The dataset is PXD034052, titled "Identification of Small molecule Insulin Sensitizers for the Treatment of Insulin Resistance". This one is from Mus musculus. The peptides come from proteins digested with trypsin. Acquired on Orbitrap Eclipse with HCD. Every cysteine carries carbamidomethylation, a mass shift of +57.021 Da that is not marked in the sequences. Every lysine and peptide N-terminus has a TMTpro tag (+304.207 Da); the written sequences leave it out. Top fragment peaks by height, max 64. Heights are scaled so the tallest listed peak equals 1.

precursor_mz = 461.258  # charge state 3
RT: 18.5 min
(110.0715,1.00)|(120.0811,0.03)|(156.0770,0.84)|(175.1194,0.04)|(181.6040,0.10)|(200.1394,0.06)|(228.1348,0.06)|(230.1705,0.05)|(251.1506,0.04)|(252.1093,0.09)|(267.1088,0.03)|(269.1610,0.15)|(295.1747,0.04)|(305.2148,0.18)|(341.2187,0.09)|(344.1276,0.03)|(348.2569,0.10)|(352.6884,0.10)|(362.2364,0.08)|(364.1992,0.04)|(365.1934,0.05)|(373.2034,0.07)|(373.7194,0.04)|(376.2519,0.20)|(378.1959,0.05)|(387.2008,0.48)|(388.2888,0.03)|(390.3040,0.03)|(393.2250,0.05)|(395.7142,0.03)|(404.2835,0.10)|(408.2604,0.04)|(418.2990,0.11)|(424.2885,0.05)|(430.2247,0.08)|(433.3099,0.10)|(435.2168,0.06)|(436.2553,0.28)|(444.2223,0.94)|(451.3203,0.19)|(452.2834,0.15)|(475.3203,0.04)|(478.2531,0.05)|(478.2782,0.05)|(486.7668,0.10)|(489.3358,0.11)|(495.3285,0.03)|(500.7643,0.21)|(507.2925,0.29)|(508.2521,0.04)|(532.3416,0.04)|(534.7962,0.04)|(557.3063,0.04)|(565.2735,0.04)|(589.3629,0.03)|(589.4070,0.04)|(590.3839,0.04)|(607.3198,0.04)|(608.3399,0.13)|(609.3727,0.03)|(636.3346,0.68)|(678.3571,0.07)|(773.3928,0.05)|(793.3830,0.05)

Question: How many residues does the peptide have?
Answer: It contains 9 residues.

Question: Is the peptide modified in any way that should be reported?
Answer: No, there is none to report.

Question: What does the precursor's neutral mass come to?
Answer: 1380.752 Da, which is the difference m/z − 1.00728 multiplied by 3.

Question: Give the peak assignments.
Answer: {"y1 +H": 156.0770, "y2 +L": 269.1610, "y4 +LL": 495.3285, "y5 +N": 609.3727, "y6^2 +H": 373.7194, "b1 +M": 436.2553, "b2 +A": 507.2925, "b3 +E": 636.3346, "b4 +H": 773.3928, "b4^2": 387.2008, "b5^2 +N": 444.2223, "b6^2 +L": 500.7643, "b7^2 +L": 557.3063, "y2-H2O": 251.1506, "b4-H2O^2": 378.1959, "b5-H2O^2": 435.2168, "a1": 408.2604, "a3": 608.3399, "NL-CO internal": 200.1394, "NL internal": 228.1348, "HN internal": 252.1093, "EH internal": 267.1088, "NLL internal": 341.2187, "HNL internal": 365.1934, "HNLL internal": 478.2782, "Imm-H": 110.0715, "cleaved tag": 305.2148}

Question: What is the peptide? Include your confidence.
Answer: MAEHNLLLH, 99%

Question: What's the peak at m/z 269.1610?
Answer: For m/z 269.1610, the assignment is y2: the last 2 residues (LH), charge 1+.